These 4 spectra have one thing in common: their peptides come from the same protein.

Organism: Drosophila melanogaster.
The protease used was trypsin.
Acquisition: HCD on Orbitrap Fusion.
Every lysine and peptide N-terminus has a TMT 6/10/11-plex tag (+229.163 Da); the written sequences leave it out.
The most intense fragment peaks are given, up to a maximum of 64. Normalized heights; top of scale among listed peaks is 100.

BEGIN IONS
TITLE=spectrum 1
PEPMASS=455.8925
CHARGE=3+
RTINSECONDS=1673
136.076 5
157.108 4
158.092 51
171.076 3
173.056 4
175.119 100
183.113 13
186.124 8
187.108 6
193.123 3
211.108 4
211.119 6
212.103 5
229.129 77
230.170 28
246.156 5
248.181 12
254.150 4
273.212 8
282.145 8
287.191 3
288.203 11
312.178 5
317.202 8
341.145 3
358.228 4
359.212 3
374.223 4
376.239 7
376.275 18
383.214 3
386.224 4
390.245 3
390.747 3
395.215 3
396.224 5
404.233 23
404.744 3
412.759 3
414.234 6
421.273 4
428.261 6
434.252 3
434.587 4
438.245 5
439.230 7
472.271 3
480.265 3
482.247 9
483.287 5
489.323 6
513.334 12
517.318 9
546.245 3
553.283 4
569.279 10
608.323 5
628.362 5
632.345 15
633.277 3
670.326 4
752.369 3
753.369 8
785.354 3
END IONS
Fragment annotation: y1 175.119, y1-NH3 158.092, intact tag 230.170, b2 404.233, b4 632.345, y5-CH4SO 569.279, b3 517.318, y4-CH4SO 482.247, b1 317.202, a2 376.239, a3 489.323, y2 312.178, y6-CH4SO 670.326, y1-H2O 157.108, b2-H2O 386.224, y4 546.245, y5 633.277, y3-CH4SO 395.215, y7-CH4SO 785.354
Putative peptide: SSIDTSSM[Oxidation]HR (high, 99%)

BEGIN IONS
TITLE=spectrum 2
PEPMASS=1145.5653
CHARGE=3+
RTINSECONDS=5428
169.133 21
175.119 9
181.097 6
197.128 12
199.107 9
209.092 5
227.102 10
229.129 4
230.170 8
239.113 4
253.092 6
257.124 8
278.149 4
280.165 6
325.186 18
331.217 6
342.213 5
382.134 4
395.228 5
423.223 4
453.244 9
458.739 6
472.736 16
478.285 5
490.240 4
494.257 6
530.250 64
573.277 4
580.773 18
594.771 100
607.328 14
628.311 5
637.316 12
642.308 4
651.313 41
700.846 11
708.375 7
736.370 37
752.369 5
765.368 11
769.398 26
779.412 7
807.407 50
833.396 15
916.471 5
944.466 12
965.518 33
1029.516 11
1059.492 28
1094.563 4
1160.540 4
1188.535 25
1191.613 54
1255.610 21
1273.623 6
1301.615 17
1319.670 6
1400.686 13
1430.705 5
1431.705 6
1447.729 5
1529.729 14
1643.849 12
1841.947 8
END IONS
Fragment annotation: b8²⁺ 594.771, b7²⁺ 530.250, y10-CH4SO 1191.613, b5 807.407, b9²⁺ 651.313, b4 736.370, y8-CH4SO 965.518, b7 1059.492, y6-CH4SO 769.398, b8 1188.535, int PV-CO 169.133, y10 1255.610, int PVQ 325.186, b9 1301.615, b6²⁺ 472.736, y6 833.396, b3 607.328, b11 1529.729, b10 1400.686, int PV 197.128, b6 944.466, y14-CH4SO 1643.849, y8 1029.516, b11²⁺ 765.368, b10²⁺ 700.846, int EP 227.102, int PVQQ 453.244, y1 175.119, int PT 199.107, y16-CH4SO 1841.947, int QQ 257.124, intact tag 230.170, a5 779.412, a4 708.375, y11-CH4SO 1319.670, int PT-H2O 181.097, int HD 253.092, a9 1273.623, b1 331.217, a6 916.471, y10²⁺ 628.311, y12-CH4SO 1447.729, int EP-H2O 209.092, int PTPV 395.228, b2 478.285, y3 490.240, int PEPV 423.223, y9-CH4SO 1094.563, int QQ-CO 229.129, b9-H2O²⁺ 642.308, y4-CH4SO 573.277, int HDE 382.134, a8 1160.540
Putative peptide: TFEEAHDELVEPTPVQQPEPVPVM[Oxidation]WER (high, 99%)

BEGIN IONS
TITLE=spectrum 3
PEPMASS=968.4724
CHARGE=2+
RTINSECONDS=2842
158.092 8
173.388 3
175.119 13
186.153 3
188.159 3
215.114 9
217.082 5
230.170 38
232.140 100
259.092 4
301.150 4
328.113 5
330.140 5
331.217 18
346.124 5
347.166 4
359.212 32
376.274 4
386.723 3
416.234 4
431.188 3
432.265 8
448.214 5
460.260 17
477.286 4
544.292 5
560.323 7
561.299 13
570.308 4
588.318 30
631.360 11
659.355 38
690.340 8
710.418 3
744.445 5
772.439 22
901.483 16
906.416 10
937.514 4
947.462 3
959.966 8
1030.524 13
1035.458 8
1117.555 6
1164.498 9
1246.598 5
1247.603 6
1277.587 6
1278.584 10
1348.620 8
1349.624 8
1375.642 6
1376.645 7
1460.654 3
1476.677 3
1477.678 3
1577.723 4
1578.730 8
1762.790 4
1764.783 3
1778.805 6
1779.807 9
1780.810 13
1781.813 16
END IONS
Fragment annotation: y2 232.140, b4 659.355, intact tag 230.170, b1 359.212, b3 588.318, b5 772.439, a1 331.217, b2 460.260, b6 901.483, y5 561.299, y1 175.119, b7 1030.524, a4 631.360, y8 906.416, y2-NH3 215.114, y10 1164.498, y12 13C 1349.624, y6 690.340, a2 432.265, y1-NH3 158.092, y9 1035.458, y12 1348.620, a3 560.323, b10 13C 1376.645, y11 1277.587, b9 13C 1247.603, b10 1375.642, b8 1117.555, y4 448.214, a5 744.445, int ES 217.082, b9 1246.598, y3-NH3 330.140, int EES-H2O 328.113, int EES 346.124, y3 347.166, b3-H2O 570.308, int EE 259.092, int TQA 301.150, y14 1577.723, y13 13C 1477.678, y13 1476.677, y4-NH3 431.188
Putative peptide: ETQAIEESEELTDGR (high, 99%)

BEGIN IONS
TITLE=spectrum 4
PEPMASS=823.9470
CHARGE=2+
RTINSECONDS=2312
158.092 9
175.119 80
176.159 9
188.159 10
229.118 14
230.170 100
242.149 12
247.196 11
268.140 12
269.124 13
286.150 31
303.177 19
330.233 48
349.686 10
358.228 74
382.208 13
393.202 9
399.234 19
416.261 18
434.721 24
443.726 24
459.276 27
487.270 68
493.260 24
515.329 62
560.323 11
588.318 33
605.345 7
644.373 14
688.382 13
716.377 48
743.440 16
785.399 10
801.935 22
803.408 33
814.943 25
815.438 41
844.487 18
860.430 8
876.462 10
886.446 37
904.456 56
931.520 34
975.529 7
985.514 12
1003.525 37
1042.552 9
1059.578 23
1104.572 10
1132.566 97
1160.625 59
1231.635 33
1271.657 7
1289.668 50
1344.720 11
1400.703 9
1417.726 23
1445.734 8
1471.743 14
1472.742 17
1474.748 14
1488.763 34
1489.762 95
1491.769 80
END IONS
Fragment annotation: intact tag 230.170, b8 1132.566, y1 175.119, b1 358.228, b2 487.270, y4 515.329, y10 1160.625, b6 904.456, y11 1289.668, a1 330.233, b4 716.377, precursor-NH3²⁺ 815.438, b7 1003.525, b6-H2O 886.446, y8 931.520, b3 588.318, b9 1231.635, b5 803.408, y2-NH3 286.150, a2 459.276, precursor-H2O²⁺ 814.943, y9 1059.578, y3-NH3 399.234, y2 303.177, y3 416.261, y7 844.487, y6 743.440, y5 644.373, int VE 229.118, a4 688.382, int LQ 242.149, b7-H2O 985.514, a3 560.323, b10 1344.720, b5-H2O 785.399, a6 876.462, a8 1104.572, y1-NH3 158.092, y9-NH3 1042.552, a7 975.529, y11-H2O 1271.657
Putative peptide: QETQSTVEVLQR (high, 99%)

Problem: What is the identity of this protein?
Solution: Titin (sls, Q9I7U4).